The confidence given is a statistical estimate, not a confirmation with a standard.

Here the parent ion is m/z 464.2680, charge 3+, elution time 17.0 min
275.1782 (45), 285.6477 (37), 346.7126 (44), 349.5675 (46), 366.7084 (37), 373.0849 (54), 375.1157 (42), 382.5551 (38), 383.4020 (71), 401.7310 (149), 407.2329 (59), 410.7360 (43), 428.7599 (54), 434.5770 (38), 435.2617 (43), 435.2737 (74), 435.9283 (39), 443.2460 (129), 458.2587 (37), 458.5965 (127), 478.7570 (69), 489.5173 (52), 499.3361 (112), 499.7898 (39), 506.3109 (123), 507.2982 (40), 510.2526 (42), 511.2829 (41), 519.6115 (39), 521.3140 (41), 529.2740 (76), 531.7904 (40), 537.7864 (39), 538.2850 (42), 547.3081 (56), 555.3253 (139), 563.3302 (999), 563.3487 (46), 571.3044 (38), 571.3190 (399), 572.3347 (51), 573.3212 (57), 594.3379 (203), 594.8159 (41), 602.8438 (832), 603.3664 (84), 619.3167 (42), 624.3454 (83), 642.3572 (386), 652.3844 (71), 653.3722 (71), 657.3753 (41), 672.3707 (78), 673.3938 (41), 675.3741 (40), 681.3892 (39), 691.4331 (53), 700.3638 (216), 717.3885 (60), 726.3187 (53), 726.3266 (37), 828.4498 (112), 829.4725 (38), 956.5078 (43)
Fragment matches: 401.7310 y7-H2O++; 410.7360 y7++; 435.2737 y3; 443.2460 b8++; 458.2587 prec-H2O+++; 458.5965 prec-NH3+++; 478.7570 b9++; 506.3109 y4; 529.2740 RDEK internal; 537.7864 y9-NH3++; 538.2850 y9-NH3++ isotope; 563.3302 y5; 571.3190 b5; 594.3379 y10-NH3++; 602.8438 y10++; 652.3844 y11++; 672.3707 a6; 691.4331 y6; 700.3638 b6; 828.4498 b7; 956.5078 b9
ID: SVLRDEKGALFR - secure, 99%
Calculated mass: 1389.7728 Da
Precursor error: +6.7 ppm
Explained intensity: 61%
Bonds covered: 7 of 11
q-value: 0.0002
Precursor neutral mass: 1389.782 Da
Order taken from the database: L3-D5, L10-R12

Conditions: The analysed material came from Mus musculus. Endogenous peptide extraction from mouse plasma (6 µL equivalent) and organs (400 µg equivalent); timsTOF HT LC-MS with DDA and DIA acquisition; some liver DDA runs compare precursor charge ranges 1-5 and 2-5. Sample details: material: liver; extract: endogenous peptide extract. Protease: none. The spectra were recorded on timsTOF HT.